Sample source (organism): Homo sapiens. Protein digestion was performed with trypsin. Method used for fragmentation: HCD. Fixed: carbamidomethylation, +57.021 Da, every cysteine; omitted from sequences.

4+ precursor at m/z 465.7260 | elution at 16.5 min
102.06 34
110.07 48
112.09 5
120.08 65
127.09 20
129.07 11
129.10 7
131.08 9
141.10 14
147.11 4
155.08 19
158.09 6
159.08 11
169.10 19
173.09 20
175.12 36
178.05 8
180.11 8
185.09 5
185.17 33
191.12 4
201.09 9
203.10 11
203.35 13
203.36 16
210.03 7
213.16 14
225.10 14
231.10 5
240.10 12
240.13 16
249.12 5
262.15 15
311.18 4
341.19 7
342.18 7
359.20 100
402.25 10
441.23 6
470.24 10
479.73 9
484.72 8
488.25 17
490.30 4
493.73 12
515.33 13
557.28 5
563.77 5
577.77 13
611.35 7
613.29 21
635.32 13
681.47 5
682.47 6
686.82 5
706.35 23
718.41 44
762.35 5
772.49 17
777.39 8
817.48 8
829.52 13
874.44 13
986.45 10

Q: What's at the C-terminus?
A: Arginine, written R.

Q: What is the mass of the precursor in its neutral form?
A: 1858.875 Da, calculated as (m/z − 1.00728) × 4.

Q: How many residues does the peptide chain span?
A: 17 residues in total.

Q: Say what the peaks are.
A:
  175.12 y1
  262.15 y2
  359.20 y3
  180.11 y3 2+
  488.25 y4
  635.32 y5
  706.35 y6
  777.39 y7
  874.44 y8
  201.09 b2
  762.35 b7
  986.45 b9
  493.73 b9 2+
  577.77 b11 2+
  613.29 b12 2+
  686.82 b13 2+
  158.09 y1-NH3
  341.19 y3-H2O
  342.18 y3-NH3
  470.24 y4-H2O
  484.72 b9-H2O 2+
  173.09 a2
  141.10 int. PA-CO
  169.10 int. PA
  185.09 int. PS
  225.10 int. SH
  240.13 int. PAA
  102.06 E immonium
  110.07 H immonium
  112.09 R-NH3 immonium
  120.08 F immonium

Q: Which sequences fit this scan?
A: AESHSLHSHPAAFEPSR
Probability correct: 99%

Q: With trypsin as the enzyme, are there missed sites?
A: Count: 0.

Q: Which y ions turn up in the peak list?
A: y1, y2, y3, y4, y5, y6, y7 and y8.